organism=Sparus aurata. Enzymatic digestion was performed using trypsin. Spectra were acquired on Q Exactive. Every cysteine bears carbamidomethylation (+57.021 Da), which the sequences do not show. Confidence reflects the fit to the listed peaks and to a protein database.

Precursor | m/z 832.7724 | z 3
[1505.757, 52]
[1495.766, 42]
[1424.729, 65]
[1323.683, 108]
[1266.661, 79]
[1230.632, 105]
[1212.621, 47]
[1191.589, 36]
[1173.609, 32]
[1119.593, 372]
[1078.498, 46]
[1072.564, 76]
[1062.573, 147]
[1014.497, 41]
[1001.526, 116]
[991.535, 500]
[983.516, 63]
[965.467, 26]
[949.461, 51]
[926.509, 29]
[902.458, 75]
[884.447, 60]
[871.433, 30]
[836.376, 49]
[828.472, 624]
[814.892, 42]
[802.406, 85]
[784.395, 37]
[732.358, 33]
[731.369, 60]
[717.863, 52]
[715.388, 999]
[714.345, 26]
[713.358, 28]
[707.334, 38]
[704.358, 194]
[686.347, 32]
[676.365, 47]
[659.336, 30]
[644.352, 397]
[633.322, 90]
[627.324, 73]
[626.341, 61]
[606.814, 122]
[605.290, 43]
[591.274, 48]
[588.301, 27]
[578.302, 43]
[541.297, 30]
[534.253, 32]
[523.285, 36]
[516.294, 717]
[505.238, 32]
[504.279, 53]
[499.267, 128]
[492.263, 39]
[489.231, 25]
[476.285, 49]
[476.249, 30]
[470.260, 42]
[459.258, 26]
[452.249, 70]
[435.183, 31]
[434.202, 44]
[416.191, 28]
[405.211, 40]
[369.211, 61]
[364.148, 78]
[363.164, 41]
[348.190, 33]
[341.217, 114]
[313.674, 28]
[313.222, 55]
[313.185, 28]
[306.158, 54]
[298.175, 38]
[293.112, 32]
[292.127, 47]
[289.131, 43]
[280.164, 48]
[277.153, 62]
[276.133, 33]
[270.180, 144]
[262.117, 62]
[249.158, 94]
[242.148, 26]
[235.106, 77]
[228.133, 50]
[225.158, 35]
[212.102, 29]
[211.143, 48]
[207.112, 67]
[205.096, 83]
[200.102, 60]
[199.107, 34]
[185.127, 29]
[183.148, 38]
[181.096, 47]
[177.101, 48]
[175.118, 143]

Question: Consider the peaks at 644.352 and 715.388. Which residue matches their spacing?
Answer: Measured gap 71.036 versus residue mass 71.037: a match to alanine (A).

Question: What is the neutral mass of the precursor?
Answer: That works out to 2495.295 Da: (m/z − 1.00728) × 3.

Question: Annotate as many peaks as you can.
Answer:
175.12	y1
177.10	internal GF-CO
181.10	internal PT-H2O
183.15	internal PL-CO
185.13	internal LA
199.11	internal PT
200.10	internal AQ
205.10	internal GF
207.11	internal AY-CO
211.14	internal PL
228.13	internal GVA
235.11	internal AY
249.16	internal YL-CO
262.12	internal GFG
270.18	b3
276.13	internal FGA
277.15	internal YL
280.16	internal PTV-H2O
289.13	y2-NH3
292.13	internal GAY
293.11	internal YE
298.18	internal PTV
306.16	y2
313.19	internal LAQ
313.22	a4
341.22	b4
348.19	internal AYL
363.16	internal TGFG
364.15	internal AYE
369.21	internal APTV
405.21	internal GAYL
435.18	internal AYEA
470.26	internal PTVAT
476.25	internal YLAQ
476.29	a5
499.27	y4-NH3
504.28	b5
516.29	y4
627.32	y5-NH3
633.32	b6
644.35	y5
676.37	a7
686.35	b7-H2O
704.36	b7
715.39	y6
828.47	y7
884.45	b9-H2O
902.46	b9
983.52	b10-H2O
991.54	y8
1001.53	b10
1062.57	y9
1072.56	b11
1119.59	y10
1173.61	b12
1212.62	b13-H2O
1230.63	b13
1266.66	y11
1323.68	y12
1424.73	y13
1495.77	y14
1505.76	b16

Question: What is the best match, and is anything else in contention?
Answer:
- LGVAYEAPTVATGFGAYLAQPLMR, 99%
Probable second peptide in the scan: IVKPNGEKPDEFESGISQALLELEMNSDLK (4+, m/z 833.43): y6 707.33, y7 836.38, y8 949.46, y9 1078.50, y10 1191.59